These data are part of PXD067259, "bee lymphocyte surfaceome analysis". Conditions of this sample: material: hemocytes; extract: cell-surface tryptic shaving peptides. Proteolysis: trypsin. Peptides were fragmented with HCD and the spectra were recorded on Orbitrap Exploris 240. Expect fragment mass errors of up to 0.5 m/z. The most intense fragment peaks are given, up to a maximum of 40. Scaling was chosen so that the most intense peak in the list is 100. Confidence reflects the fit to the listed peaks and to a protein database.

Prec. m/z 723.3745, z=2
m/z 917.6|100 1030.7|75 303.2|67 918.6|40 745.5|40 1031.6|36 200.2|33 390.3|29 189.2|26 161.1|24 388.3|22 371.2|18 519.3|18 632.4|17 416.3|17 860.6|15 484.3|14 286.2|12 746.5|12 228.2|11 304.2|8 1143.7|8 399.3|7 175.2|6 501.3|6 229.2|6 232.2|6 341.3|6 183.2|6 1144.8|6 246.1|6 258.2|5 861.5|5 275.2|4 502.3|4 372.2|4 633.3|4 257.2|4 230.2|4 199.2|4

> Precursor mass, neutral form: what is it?
Applying (m/z − 1.00728) × 2 yields 1444.734 Da.

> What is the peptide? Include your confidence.
GMNILGDLIEGTGR
How sure: confident

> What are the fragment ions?
161.1: a2
175.2: y1
189.2: b2
232.2: y2
275.2: a3
286.2: b3-NH3
303.2: b3
388.3: a4
390.3: y4
399.3: b4-NH3
416.3: b4
519.3: y5
632.4: y6
633.3: y6 13C
745.5: y7
746.5: y7 13C
860.6: y8
861.5: y8 13C
917.6: y9
918.6: y9 13C
1030.7: y10
1031.6: y10 13C
1143.7: y11
1144.8: y11 13C

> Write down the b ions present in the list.
b2, b3 and b4.